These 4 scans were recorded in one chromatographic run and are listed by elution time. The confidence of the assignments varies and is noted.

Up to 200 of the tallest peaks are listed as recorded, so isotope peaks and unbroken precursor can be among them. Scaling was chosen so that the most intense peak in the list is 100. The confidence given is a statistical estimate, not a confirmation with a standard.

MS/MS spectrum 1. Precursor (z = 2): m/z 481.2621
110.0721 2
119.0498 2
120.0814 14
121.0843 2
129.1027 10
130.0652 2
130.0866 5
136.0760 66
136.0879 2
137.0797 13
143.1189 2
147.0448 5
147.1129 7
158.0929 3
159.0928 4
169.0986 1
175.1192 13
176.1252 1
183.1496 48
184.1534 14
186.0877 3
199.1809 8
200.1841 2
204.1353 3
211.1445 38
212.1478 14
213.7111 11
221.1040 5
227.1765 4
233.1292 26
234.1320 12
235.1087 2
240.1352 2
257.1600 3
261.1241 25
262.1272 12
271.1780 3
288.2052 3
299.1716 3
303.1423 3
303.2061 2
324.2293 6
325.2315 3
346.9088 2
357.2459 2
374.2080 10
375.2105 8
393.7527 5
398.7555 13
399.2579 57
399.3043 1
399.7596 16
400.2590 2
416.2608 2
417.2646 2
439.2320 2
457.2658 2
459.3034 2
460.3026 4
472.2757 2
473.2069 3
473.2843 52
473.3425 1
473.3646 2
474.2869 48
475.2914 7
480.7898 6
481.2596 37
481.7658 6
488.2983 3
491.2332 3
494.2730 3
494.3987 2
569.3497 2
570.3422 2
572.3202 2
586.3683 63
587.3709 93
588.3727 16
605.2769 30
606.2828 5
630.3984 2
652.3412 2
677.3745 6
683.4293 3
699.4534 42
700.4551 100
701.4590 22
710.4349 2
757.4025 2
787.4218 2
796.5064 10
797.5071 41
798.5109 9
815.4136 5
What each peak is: none made
Potential peptides: not identified
Several fragments fit a peptide of similar m/z: YPLIGQLR/2 at m/z 480.29, with y1 175.1192, b2 261.1241, y2 288.2052, b3 374.2080, y3 416.2608, y4 473.2843, y5 586.3683, y6 699.4534, y7 796.5064

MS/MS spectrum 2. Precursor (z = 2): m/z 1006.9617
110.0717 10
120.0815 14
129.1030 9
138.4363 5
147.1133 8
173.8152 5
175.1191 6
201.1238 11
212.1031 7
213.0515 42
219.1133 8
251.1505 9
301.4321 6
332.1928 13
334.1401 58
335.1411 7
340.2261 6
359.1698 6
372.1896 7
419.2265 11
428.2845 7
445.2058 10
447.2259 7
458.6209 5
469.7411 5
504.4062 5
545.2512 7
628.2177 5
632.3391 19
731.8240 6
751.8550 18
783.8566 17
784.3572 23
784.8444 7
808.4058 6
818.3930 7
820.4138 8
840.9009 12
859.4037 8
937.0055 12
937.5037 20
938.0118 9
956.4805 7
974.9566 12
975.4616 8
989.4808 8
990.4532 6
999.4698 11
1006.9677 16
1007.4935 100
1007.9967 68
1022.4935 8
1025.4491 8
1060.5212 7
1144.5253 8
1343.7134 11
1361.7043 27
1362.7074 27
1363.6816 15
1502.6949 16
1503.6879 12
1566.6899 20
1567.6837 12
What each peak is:
- 147.1133: y1 +K
- 332.1928: y3 +GQ
- 859.4037: y7
- 1566.6899: y13
- 783.8566: y13++
- 219.1133: b2 +FA
- 334.1401: b3 +D
- 447.2259: b4 +L
- 129.1030: y1-H2O
- 1502.6949: y13-CH4SO
- 751.8550: y13-CH4SO++
- 419.2265: a4
- 1006.9677: prec++
- 359.1698: int. PNF
- 110.0717: imm H
- 120.0815: imm F
- 335.1411: b3 M+1
- 784.3572: y13++ M+1
- 1503.6879: y13-CH4SO M+1
- 1567.6837: y13 M+1
Potential peptides: {"FADLPNFADYM[+15.9949]HDKGQK": 0.90}
Calculated mass: 2011.9098 Da
Precursor error: -0.5 ppm
Intensity explained: 33%
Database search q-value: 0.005
Species: Danio rerio
Stretches of unproven order: F1-A2, P5-Y10, M11-K14, G15-Q16

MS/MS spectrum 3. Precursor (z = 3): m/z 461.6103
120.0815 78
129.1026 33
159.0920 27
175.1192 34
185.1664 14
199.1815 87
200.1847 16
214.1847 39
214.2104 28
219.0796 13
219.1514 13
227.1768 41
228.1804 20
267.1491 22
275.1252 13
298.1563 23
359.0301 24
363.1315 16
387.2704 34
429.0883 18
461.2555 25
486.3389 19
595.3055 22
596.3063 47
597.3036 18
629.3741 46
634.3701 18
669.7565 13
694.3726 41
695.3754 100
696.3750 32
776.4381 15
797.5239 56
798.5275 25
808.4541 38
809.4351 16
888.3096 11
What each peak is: none made
Potential peptides: unassigned

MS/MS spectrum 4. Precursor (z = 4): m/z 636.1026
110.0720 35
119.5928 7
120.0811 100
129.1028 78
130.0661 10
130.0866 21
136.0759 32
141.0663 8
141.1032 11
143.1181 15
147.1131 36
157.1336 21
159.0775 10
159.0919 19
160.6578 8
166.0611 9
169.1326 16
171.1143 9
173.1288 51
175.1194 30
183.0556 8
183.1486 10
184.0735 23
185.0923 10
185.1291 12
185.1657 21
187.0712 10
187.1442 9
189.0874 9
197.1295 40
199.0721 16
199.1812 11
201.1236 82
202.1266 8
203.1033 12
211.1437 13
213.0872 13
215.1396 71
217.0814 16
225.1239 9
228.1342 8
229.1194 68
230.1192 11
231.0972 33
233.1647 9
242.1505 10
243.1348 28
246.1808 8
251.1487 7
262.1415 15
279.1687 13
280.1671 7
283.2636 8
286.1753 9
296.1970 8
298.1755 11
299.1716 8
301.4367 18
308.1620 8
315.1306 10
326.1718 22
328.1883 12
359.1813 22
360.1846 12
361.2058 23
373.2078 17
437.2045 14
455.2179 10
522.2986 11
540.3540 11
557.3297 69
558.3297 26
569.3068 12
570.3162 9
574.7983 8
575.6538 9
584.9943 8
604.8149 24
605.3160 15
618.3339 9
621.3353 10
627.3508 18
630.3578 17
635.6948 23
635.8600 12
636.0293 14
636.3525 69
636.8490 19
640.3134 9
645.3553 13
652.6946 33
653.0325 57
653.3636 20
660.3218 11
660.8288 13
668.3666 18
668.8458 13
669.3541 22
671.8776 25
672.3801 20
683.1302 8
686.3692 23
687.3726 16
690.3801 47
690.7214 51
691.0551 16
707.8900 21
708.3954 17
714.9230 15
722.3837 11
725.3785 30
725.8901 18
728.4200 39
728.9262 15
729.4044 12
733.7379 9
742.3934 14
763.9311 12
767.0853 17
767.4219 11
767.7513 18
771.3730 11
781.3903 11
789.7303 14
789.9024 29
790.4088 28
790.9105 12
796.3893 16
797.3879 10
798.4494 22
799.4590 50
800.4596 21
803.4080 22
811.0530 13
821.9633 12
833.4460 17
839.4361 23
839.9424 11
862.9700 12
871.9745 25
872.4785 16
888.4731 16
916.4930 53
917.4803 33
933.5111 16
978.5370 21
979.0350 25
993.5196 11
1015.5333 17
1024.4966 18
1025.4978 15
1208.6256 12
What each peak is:
- 147.1131: y1 +K
- 262.1415: y2 +D
- 361.2058: y3 +V
- 557.3297: y5 +PV
- 279.1687: y5++
- 686.3692: y6 +E
- 799.4590: y7 +L
- 1015.5333: y9 +SE
- 185.0923: b2 +SP
- 569.3068: b5 +RVE
- 803.4080: b7 +SF
- 916.4930: b8 +I
- 671.8776: b13++
- 728.4200: b14++ +L
- 763.9311: b15++ +A
- 871.9745: b17++ +SE
- 129.1028: y1-H2O
- 130.0866: y1-NH3
- 668.3666: y6-H2O
- 669.3541: y6-NH3
- 978.5370: y19-NH3++
- 798.4494: b16-H2O++
- 862.9700: b17-H2O++
- 228.1342: int. GGL
- 242.1505: int. IAG
- 296.1970: int. PVV
- 299.1716: int. IAGG
- 308.1620: int. EPV-H2O
- 326.1718: int. EPV
- 120.0811: imm F
- 558.3297: y5 M+1
- 672.3801: b13++ M+1
- 687.3726: y6 M+1
- 728.9262: b14++ M+1
- 800.4596: y7 M+1
- 872.4785: b17++ M+1
- 979.0350: y19-NH3++ M+1
Potential peptides: {"SPRVESFIKIAGGLASELEPVVDK": 0.99}
Calculated mass: 2540.3850 Da
Precursor error: -1.5 ppm
Intensity explained: 31%
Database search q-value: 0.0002
Species: Danio rerio
Stretches of unproven order: S1-P2, R3-E5, S6-F7, K9-G13, S16-E17, P20-V21

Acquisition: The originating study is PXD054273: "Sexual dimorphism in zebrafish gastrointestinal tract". Origin (species): Danio rerio. Recorded for this sample: material: gastrointestinal tract. Proteins were digested with trypsin. Precursors were fragmented using HCD; instrument: Q Exactive HF.